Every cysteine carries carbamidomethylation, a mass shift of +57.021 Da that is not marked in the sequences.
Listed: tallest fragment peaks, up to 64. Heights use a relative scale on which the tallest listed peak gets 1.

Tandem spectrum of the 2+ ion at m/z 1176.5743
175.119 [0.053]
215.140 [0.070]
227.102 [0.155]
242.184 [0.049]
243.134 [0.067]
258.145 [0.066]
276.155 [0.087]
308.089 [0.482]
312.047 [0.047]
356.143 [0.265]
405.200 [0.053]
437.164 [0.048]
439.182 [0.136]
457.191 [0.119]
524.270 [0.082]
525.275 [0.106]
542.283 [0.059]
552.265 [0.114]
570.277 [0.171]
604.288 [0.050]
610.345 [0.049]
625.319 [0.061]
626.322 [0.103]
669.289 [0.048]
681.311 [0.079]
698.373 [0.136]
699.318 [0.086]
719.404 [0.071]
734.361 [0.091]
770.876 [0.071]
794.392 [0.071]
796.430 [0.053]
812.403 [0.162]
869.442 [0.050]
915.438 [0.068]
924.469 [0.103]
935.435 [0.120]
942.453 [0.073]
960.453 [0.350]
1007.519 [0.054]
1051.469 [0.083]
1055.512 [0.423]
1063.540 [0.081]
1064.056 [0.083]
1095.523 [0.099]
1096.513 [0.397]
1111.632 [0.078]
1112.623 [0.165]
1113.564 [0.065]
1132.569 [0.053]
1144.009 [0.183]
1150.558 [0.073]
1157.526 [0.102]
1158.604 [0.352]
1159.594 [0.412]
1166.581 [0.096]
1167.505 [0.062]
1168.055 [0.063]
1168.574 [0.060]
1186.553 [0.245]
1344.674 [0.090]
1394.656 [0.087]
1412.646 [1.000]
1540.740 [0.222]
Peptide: LEPEETLKPEPEPESELEEK
Confidence: good
Chemical formula: C102H162N22O41 | Theoretical neutral mass: 2351.1268 Da | Precursor mass error: +3.1 ppm | Matched intensity: 50% | Cleavages seen: 10 of 19 | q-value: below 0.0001 | Neutral mass: 2351.134 Da | Residues whose order the peaks leave open: L1-E2, P3-E4, E5-T6, P9-E10, P11-E12, P13-E14, S15-L17, E19-K20
Explained peaks: y_2 +EK (276.155); y_3 +E (405.200); y_6 +SEL (734.361); y_8 +PE (960.453); y_10 +PE (1186.553); y_12 +PE (1412.646); y_13 +K (1540.740); y_13^2+ (770.876); y_16^2+ +ETL (942.453); y_18^2+ +PE (1055.512); b_2 +LE (243.134); b_6 (699.318); b_7 +L (812.403); b_10 +KPE (1166.581); y_2-H2O (258.145); y_12-H2O (1394.656); y_15-NH3^2+ (869.442); b_6-H2O (681.311); b_7-H2O (794.392); a_2 (215.140); parent-NH3^2+ (1168.055); int(EP) (227.102); int(EPE) (356.143); int(PEET) (457.191); int(PEETL) (570.277); int(PEETLK) (698.373)

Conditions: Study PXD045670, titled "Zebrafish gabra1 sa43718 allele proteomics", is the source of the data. The sample was taken from Danio rerio. Sample details: material: whole brain homogenate. The digesting enzyme was trypsin. Instrument: Q Exactive.